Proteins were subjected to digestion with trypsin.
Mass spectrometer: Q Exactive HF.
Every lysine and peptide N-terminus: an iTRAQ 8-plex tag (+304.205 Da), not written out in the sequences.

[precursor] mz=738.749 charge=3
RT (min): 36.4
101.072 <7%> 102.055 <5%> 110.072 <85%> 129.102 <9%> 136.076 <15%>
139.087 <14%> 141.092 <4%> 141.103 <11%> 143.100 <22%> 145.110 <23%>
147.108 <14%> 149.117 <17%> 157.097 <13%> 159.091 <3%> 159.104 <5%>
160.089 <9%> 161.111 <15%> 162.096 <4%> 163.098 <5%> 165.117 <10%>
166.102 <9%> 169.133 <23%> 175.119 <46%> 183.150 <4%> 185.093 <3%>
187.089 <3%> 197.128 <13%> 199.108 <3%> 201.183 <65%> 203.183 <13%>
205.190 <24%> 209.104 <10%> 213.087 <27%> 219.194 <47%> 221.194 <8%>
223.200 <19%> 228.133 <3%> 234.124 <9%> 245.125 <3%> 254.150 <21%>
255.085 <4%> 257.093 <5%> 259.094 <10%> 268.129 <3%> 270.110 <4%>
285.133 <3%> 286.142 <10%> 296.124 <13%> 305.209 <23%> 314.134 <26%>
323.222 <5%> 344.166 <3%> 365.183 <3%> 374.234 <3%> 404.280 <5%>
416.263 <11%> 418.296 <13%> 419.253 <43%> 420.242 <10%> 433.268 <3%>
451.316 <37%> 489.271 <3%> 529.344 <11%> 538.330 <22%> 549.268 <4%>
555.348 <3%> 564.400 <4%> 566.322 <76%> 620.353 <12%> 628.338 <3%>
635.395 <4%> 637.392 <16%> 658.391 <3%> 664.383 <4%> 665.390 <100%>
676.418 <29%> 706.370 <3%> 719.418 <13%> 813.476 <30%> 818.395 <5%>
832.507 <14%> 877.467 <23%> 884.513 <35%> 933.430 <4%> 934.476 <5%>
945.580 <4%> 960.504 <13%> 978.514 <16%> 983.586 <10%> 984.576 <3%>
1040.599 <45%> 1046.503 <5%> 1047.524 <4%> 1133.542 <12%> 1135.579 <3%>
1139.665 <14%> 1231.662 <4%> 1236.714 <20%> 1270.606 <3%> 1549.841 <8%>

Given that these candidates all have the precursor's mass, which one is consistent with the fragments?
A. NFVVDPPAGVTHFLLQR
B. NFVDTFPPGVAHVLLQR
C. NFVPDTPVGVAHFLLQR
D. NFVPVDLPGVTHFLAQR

(C)
Matched b and y ions by option: 9 for A, 7 for B, 17 for C and 5 for D.

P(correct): 99%
Ion assignments: [(101.072, "imm Q"), (110.072, "imm H"), (129.102, "VG-28 internal"), (157.097, "VG internal"), (169.133, "VP-28 internal"), (175.119, "y1"), (185.093, "PD-28 internal"), (197.128, "VP internal"), (199.108, "TP internal"), (209.104, "AH internal"), (213.087, "PD internal"), (228.133, "GVA internal"), (254.150, "PVG internal"), (285.133, "HF internal"), (296.124, "PDT-18 internal"), (305.209, "cleaved tag"), (314.134, "PDT internal"), (416.263, "y3"), (419.253, "b1"), (529.344, "y4"), (538.330, "a2"), (566.322, "b2"), (637.392, "a3"), (665.390, "b3"), (676.418, "y5"), (813.476, "y6"), (877.467, "b5"), (884.513, "y7"), (960.504, "b6-18"), (978.514, "b6"), (983.586, "y8"), (1040.599, "y9"), (1139.665, "y10"), (1231.662, "b9"), (1236.714, "y11"), (1549.841, "y14")]